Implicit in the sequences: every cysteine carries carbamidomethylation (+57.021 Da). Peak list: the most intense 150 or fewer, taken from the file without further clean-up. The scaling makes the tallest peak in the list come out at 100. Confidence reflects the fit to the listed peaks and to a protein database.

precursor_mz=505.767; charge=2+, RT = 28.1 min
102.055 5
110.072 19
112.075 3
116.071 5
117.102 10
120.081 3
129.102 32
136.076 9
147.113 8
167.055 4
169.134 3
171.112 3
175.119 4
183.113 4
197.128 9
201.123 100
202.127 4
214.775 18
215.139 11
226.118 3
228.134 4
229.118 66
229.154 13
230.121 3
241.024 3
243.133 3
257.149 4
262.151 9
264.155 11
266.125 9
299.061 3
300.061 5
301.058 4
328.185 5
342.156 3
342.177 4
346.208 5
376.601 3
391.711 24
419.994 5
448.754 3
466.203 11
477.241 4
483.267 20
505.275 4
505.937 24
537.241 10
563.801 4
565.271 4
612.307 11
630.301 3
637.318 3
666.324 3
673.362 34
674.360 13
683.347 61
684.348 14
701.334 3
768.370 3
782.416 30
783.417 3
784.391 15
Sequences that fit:
* DLVAEHQAK, very high
PTMs: none | Elemental formula: C43H71N13O15 | Share of listed intensity explained: 61% | Cleavages seen: 6 of 8 | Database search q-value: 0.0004 | Source protein: Pseudouridylate synthase RPUSD2 (Rpusd2, Q149F1) | Protein positions: 427-435 | Precursor neutral mass: 1009.519 Da | Order not fixed by the main ion series: D1-L2, Q7-A8
Matched peaks: 102.06 immonium E, 110.07 immonium H, 129.10 y1-H2O, 147.11 y1, 171.11 int(VA), 201.12 a2, 202.13 a2+i, 229.12 b2, 230.12 b2+i, 266.13 int(HQ), 328.19 b3, 342.18 y6²⁺, 346.21 y3, 391.71 y7²⁺, 466.20 int(AEHQ), 483.27 y4, 612.31 y5, 666.32 y6-NH3, 683.35 y6, 684.35 y6+i, 782.42 y7, 783.42 y7+i

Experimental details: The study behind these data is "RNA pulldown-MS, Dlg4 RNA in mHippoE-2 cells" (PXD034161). The sample was prepared from Mus musculus. The study seeks RNA-binding proteins that prefer m6A-modified RNA, using a biotinylated RNA bait from a known m6A site in the Dlg4 (PSD-95) mRNA 3'-UTR. Lysates of a mouse hippocampal cell line were pulled down with m6A-RNA, unmodified A-RNA or no RNA, and the eluates were compared by proteomics. Sample conditions: strain: mHippoE-2; material: hippocampal cell line lysate; extract: RNA pulldown, streptavidin-agarose, biotin elution. Digest: trypsin. For these measurements the instrument was Q Exactive HF.